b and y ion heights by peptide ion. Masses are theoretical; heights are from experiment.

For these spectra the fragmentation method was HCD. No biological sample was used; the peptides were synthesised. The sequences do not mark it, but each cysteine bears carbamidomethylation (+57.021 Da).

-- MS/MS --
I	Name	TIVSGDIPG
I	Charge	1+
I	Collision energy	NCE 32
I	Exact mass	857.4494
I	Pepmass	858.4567
Product m/z, intensity, ion
173.092, 45, y2
215.139, 100, b2
286.176, 8, y3
314.207, 51, b3
401.239, 19, b4
458.261, 3, b5
573.288, 80, b6
686.372, 13, b7

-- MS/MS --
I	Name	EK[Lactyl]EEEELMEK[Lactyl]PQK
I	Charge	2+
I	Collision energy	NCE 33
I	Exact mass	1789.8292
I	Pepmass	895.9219
Product m/z, intensity, ion
147.113, 9, y1
275.171, 6, y2
330.166, 28, b2
372.224, 100, y3
459.209, 10, b3
572.340, 28, y4
701.383, 12, y5
832.423, 25, y6
846.336, 5, b6
945.507, 18, y7
1074.550, 15, y8
1203.593, 11, y9
1332.635, 11, y10
1461.678, 9, y11

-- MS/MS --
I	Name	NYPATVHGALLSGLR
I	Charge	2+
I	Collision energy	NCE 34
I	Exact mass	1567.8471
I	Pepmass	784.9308
Product m/z, intensity, ion
175.119, 18, y1
278.114, 23, b2
288.203, 2, y2
345.224, 3, y3
375.166, 10, b3
432.257, 7, y4
446.203, 1, b4
462.275, 31, y9++
511.809, 4, y10++
545.341, 6, y5
547.251, 2, b5
562.333, 6, y11++
597.851, 6, y12++
641.333, 1, b13++
646.320, 3, b6
646.378, 77, y13++
658.425, 9, y6
727.909, 5, y14++
729.462, 12, y7
783.378, 2, b7
786.483, 74, y8
923.542, 100, y9
1022.611, 28, y10
1024.521, 1, b10
1123.658, 24, y11
1194.695, 19, y12
1291.748, 50, y13

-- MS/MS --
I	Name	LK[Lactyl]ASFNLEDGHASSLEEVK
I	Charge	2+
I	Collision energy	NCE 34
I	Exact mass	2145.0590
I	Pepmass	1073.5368
Product m/z, intensity, ion
147.113, 76, y1
246.181, 100, y2
314.207, 9, b2
375.224, 44, y3
385.245, 9, b3
472.277, 43, b4
504.266, 37, y4
821.907, 9, b15++
1056.532, 12, y10
1642.807, 79, b15

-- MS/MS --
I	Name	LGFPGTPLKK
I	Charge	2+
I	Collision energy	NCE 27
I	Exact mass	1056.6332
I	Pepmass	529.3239
Product m/z, intensity, ion
147.113, 5, y1
171.113, 7, b2
275.208, 2, y2
318.181, 14, b3
370.737, 50, y7++
415.234, 1, b4
444.271, 31, y8++
472.782, 9, y9++
485.345, 6, y4
573.303, 2, b6
586.392, 2, y5
643.414, 9, y6
740.466, 100, y7
887.535, 3, y8
911.535, 1, b9
944.556, 9, y9

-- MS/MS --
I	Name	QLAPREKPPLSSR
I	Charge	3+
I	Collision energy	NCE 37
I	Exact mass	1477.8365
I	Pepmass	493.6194
Product m/z, intensity, ion
175.119, 18, y1
242.150, 7, b2
262.151, 3, y2
280.164, 16, y5++
313.187, 4, b3
328.690, 34, y6++
349.183, 15, y3
462.267, 21, y4
535.309, 2, y9++
559.320, 100, y5
583.836, 26, y10++
609.354, 2, b11++
619.354, 79, y11++
656.373, 39, y6
675.896, 20, y12++
695.383, 18, b6
784.468, 4, y7
823.478, 11, b7
913.510, 5, y8

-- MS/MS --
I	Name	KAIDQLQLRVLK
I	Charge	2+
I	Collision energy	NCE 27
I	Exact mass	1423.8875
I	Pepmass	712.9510
Product m/z, intensity, ion
428.250, 38, b4
533.822, 12, b9++
583.356, 25, b10++
613.385, 25, y10++
639.898, 88, b11++
648.904, 100, y11++
756.509, 25, y6
869.593, 12, y7
997.652, 50, y8
1112.679, 38, y9
1225.763, 12, y10
1296.800, 12, y11

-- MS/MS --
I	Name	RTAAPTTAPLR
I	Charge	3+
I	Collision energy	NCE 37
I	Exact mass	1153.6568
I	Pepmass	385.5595
Product m/z, intensity, ion
175.119, 34, y1
193.132, 11, y3++
258.156, 3, b2
288.203, 10, y2
329.193, 25, b3
385.256, 60, y3
400.230, 100, b4
456.293, 22, y4
497.283, 2, b5
557.341, 21, y5
598.331, 4, b6
658.388, 9, y6
699.378, 2, b7
755.441, 1, y7

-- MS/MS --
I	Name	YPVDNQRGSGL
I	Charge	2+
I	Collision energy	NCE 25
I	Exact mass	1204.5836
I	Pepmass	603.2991
Product m/z, intensity, ion
189.123, 2, y2
261.123, 14, b2
360.192, 5, b3
473.241, 4, y9++
475.219, 7, b4
509.241, 6, b9++
521.767, 100, y10++
537.752, 4, b10++
731.379, 10, y7
846.406, 32, y8
945.475, 29, y9
1042.528, 13, y10

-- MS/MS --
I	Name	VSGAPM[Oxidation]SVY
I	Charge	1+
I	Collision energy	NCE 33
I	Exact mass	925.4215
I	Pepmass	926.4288
Product m/z, intensity, ion
182.081, 2, y1
187.108, 4, b2
244.129, 6, b3
315.166, 8, b4
412.219, 6, b5
515.217, 4, y4
559.254, 10, b6
612.270, 100, y5
646.286, 10, b7
683.307, 2, y6
745.355, 7, b8